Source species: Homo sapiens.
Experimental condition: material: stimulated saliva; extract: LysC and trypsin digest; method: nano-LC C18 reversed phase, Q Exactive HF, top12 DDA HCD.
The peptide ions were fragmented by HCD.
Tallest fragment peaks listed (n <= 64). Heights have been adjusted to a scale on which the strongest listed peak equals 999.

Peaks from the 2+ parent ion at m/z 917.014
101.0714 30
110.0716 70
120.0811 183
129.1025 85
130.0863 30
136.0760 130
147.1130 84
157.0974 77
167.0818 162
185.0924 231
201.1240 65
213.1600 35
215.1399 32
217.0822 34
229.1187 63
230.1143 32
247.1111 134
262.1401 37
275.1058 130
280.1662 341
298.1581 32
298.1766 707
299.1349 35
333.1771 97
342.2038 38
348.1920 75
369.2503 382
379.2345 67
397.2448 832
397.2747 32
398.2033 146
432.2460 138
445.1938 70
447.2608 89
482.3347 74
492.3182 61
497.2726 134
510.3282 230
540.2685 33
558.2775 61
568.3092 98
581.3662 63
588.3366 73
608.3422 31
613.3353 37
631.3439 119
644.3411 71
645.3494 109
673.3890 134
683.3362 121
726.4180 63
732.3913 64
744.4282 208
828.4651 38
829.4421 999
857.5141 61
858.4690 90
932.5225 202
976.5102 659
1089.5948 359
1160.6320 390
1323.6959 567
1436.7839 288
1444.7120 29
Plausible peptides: {"PSLVIYAIFPSGGVVADK": "99%"}
PTMs: none; Molecular formula: C87H137N19O24; Theoretical neutral mass: 1832.0084 Da; Intensity explained: 82%; Cleavages seen: 14 of 17; Protein match: Alpha-2-macroglobulin-like protein 1 (A2ML1, A8K2U0); Protein positions: 532-549; Protein's organism: Homo sapiens; Precursor neutral mass: 1832.013 Da; Residues the ladder does not order: P1-S2, S11-G12, G13-V14
Matched peaks: {"y1 +K": 147.1130, "y2 +D": 262.1401, "y3 +A": 333.1771, "y4 +V": 432.2460, "y6 +GV": 588.3366, "y8 +SG": 732.3913, "y9 +P": 829.4421, "y10 +F": 976.5102, "y11 +I": 1089.5948, "y12 +A": 1160.6320, "y13 +Y": 1323.6959, "y14 +I": 1436.7839, "b2 +PS": 185.0924, "b3 +L": 298.1766, "b4 +V": 397.2448, "b5 +I": 510.3282, "b6 +Y": 673.3890, "b7 +A": 744.4282, "b8 +I": 857.5141, "y1-H2O": 129.1025, "y1-NH3": 130.0863, "b2-H2O": 167.0818, "b3-H2O": 280.1662, "b4-H2O": 379.2345, "b5-H2O": 492.3182, "b7-H2O": 726.4180, "a2": 157.0974, "a4": 369.2503, "a5": 482.3347, "int SL": 201.1240, "int LV": 213.1600, "int PSGG": 299.1349, "int IYA": 348.1920, "int PSGGV": 398.2033, "int VIYA": 447.2608, "int PSGGVV": 497.2726, "Imm-F": 120.0811, "Imm-Y": 136.0760}